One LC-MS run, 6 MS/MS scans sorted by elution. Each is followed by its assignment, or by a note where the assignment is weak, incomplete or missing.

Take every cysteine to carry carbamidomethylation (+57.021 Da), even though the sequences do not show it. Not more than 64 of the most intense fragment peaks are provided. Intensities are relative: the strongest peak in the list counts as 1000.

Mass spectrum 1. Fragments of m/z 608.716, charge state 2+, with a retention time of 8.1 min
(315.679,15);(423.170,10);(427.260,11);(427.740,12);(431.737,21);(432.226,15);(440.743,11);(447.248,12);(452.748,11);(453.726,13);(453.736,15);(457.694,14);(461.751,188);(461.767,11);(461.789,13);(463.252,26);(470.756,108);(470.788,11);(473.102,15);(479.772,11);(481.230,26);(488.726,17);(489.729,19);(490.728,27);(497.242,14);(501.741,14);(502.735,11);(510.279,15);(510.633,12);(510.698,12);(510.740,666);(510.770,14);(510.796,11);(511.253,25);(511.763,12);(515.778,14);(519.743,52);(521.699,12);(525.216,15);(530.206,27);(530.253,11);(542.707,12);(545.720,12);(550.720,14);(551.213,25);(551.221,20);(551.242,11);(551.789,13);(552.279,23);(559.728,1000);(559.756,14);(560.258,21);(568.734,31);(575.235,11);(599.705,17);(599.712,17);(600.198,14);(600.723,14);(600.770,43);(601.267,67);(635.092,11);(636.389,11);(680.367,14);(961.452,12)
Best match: CSY[+79.9663]IS[+79.9663]RDR, very low, 25%; else CS[+79.9663]YIS[+79.9663]RDR, very low, 20%; else CS[+79.9663]Y[+79.9663]ISRDR, very low, 10%
These differ only in where the modification sits.
What each peak is under the best match: {"precursor-H3PO4^2": 559.73, "precursor-H2O^2": 599.71, "precursor-NH3^2": 600.20}

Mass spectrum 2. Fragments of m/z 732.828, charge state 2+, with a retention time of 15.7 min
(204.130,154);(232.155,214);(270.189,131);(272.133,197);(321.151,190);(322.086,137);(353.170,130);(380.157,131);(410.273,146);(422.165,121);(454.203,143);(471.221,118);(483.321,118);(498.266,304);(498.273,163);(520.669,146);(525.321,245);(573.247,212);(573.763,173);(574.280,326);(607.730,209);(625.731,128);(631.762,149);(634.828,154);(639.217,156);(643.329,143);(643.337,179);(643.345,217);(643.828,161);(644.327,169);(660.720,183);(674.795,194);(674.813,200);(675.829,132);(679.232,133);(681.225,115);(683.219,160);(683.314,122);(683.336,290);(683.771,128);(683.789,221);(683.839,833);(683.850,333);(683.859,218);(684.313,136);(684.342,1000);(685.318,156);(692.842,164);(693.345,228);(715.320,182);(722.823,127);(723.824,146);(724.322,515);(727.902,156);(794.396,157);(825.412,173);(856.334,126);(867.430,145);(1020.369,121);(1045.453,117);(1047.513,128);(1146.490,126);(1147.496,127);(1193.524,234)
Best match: RDPLQNS[+79.9663]PGSEGK, high, 90%
Modified residues: phosphorylation on S7
Organism: Homo sapiens
Stretches of unproven order: R1-D2, P3-S7, P8-G9, S10-K13
What each peak is: {"y6": 574.28, "y11": 1193.52, "b2": 272.13, "b9": 1045.45, "precursor-H3PO4^2": 683.84, "precursor-H2O^2": 723.82, "precursor-NH3^2": 724.32}

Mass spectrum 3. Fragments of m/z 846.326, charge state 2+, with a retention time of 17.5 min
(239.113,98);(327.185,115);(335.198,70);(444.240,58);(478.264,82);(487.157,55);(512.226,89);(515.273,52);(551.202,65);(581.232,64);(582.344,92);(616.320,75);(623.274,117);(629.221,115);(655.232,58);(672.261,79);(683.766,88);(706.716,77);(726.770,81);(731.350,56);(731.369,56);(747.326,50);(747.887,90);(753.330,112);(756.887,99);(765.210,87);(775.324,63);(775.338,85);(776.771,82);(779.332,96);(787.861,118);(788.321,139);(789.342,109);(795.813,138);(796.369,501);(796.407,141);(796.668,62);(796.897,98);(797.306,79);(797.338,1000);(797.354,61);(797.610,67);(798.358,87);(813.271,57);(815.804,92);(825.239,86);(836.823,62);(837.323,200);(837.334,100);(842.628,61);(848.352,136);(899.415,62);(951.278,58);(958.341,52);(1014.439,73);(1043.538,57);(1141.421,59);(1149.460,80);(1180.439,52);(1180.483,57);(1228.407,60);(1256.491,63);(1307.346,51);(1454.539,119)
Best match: THSDAS[+79.9663]DDEAFTTSK, very low, 30%; else THS[+79.9663]DASDDEAFTTSK, very low, 20%; else THSDASDDEAFT[+79.9663]TSK, very low, 20%; else THSDASDDEAFTTS[+79.9663]K, very low, 15%
These differ only in where the modification sits.
What each peak is under the best match: {"y3": 335.20, "y10": 1180.44, "y12^2": 683.77, "y14^2": 795.81, "b2": 239.11, "b5": 512.23, "b6-H3PO4": 581.23, "precursor-H3PO4^2": 797.34, "precursor-H2O^2": 837.32}

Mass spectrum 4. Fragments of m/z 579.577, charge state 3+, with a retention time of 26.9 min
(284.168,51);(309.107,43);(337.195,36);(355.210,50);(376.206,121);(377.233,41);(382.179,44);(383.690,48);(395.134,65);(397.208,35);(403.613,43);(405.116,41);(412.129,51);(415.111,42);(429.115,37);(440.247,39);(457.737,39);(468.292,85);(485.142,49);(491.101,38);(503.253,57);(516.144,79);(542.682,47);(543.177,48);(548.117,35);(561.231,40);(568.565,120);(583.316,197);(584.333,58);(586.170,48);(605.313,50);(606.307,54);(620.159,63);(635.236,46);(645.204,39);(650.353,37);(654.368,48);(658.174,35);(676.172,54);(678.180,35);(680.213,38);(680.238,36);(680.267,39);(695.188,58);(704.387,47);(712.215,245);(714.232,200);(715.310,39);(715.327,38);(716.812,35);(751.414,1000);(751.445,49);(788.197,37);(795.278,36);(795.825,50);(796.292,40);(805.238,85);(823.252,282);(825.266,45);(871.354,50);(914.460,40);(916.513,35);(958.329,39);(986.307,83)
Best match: FCSY[+79.9663]GQYPADLAHK, very high, 98%
Modified residues: phosphorylation on Y4
Organism: Homo sapiens
Stretches of unproven order: F1-C2, Y4-G5, H13-K14
What each peak is: {"y2": 284.17, "y3": 355.21, "y4": 468.29, "y5": 583.32, "y6": 654.37, "y7": 751.41, "y7^2": 376.21, "y8": 914.46, "y8^2": 457.74, "y12^2": 715.31, "b3": 395.13, "b5": 695.19, "b6": 823.25, "b7": 986.31, "y3-H2O": 337.20, "b4-H2O": 620.16, "b6-H2O": 805.24, "internal PADL": 397.21, "internal Y[+79.9663]GQ": 429.12, "internal CSY[+79.9663]": 491.10, "internal SY[+79.9663]GQ": 516.14, "internal CSY[+79.9663]G": 548.12}

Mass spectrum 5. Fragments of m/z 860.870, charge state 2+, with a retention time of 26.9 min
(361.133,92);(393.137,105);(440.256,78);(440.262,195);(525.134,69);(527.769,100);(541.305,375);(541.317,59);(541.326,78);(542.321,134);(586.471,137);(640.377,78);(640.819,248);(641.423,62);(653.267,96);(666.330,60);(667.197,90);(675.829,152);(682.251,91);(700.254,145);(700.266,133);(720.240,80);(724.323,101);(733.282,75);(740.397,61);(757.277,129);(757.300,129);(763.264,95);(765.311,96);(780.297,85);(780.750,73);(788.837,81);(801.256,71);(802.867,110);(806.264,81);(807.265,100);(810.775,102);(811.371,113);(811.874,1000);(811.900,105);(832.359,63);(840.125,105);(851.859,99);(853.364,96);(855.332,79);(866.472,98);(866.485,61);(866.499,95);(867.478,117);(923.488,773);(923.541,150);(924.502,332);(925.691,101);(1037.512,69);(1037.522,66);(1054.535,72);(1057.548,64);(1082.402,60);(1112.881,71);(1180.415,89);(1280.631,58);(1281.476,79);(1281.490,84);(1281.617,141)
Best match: GSES[+79.9663]PEMGPEVTPAPR, high, 95%
Modified residues: phosphorylation on S4
Organism: Homo sapiens
Stretches of unproven order: P5-E6, P9-E10, P13-R16
What each peak is: {"y4": 440.26, "y5": 541.31, "y6": 640.38, "y8": 866.47, "y9": 923.49, "y10": 1054.54, "y10^2": 527.77, "y12": 1280.63, "y12^2": 640.82, "y13^2": 724.32, "y14^2": 788.84, "y15^2": 832.36, "b6": 667.20, "b11": 1180.42, "b12": 1281.48, "y10-NH3": 1037.51, "b7-H3PO4": 700.27, "b8-H3PO4": 757.28, "precursor-H3PO4^2": 811.87, "precursor-H2O^2": 851.86}

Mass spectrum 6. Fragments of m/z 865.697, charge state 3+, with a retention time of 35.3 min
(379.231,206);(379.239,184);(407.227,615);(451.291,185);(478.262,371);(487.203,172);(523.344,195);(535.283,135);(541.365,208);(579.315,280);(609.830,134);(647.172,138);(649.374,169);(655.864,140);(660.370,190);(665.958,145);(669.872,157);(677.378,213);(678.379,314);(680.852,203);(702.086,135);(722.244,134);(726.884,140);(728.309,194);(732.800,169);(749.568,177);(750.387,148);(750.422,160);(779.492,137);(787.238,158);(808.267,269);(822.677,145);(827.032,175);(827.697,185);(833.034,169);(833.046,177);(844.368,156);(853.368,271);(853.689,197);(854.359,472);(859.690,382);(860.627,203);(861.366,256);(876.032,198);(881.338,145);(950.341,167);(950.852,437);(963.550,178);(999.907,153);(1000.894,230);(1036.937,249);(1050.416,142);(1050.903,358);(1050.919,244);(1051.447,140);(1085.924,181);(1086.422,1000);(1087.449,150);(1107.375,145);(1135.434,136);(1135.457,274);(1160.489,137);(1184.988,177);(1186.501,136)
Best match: EPVVATVALTEARDSDS[+79.9663]S[+79.9663]DTDEK, very low, 30%; else EPVVATVALTEARDS[+79.9663]DS[+79.9663]SDTDEK, very low, 20%; else EPVVATVALTEARDS[+79.9663]DSS[+79.9663]DTDEK, very low, 20%; else EPVVATVALTEARDSDS[+79.9663]SDT[+79.9663]DEK, very low, 5%
These differ only in where the modification sits.
What each peak is under the best match: {"y16^2": 950.34, "y18^2": 1050.42, "y19^2": 1085.92, "y20^2": 1135.46, "y21^2": 1184.99, "y22^3": 822.68, "b14^2": 726.88, "b21^2": 1160.49, "y19-H3PO4^2": 1036.94, "b4-H2O": 407.23, "b5-H2O": 478.26, "b6-H2O": 579.32, "b7-H2O": 678.38, "b10-H2O": 963.55, "b13-H2O^2": 660.37, "precursor-H3PO4^3": 833.03, "precursor-H2O^3": 859.69, "y18^2 M+1": 1050.92}

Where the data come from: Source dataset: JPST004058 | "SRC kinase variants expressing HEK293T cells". Organism of origin: Homo sapiens. HEK293T cells expressing GFP-fused SRC kinase domain variants were compared with GFP-only control cells. Phosphopeptides were enriched and analysed by phosphoproteomics to study the effects of the variants. Conditions of this sample: strain: HEK293T; material: cell lysate; extract: TiO2 phosphopeptide enrichment. Digestion: trypsin.